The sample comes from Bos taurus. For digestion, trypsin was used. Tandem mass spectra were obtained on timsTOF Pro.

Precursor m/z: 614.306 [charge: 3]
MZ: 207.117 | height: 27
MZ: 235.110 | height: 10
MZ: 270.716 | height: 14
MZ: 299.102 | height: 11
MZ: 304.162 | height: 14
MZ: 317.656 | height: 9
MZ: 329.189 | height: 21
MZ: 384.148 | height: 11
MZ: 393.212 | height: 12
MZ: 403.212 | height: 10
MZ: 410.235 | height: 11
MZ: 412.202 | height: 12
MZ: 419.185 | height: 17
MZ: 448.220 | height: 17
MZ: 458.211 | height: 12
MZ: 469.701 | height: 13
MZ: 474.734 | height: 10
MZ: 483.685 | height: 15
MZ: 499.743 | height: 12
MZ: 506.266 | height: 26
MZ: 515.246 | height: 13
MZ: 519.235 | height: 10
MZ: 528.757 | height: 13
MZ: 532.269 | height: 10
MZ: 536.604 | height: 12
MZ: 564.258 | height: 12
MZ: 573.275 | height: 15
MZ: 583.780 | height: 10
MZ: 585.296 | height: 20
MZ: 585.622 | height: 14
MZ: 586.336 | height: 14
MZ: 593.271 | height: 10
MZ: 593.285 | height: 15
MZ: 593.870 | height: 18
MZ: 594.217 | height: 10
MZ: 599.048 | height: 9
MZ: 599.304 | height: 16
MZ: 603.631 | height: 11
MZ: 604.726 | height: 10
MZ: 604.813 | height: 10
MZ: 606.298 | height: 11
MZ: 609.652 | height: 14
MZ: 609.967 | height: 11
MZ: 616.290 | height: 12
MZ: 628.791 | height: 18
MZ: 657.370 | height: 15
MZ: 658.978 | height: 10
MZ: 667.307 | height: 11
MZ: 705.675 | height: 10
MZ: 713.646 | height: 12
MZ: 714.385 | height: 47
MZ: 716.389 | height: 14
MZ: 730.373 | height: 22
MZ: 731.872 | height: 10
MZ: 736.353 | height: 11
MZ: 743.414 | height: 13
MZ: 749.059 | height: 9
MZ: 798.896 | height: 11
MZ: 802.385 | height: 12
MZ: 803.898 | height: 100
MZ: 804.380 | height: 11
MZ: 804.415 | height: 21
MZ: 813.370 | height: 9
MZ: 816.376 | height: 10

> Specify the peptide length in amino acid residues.
It contains 16 residues.

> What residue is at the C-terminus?
R = arginine.

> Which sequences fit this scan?
SFFERYPEAGAGQ[Deamidated]KPR 95%

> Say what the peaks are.
a2 (207.12), b2 (235.11), y6++ (329.19), y8++ (393.21), y10++ (506.27), b9++ (564.26), y15+++ (585.30), y5 (586.34), y6 (657.37), b5 (667.31), y7 (714.39), y13++ (730.37), y14++ (803.90), b6-NH3 (813.37)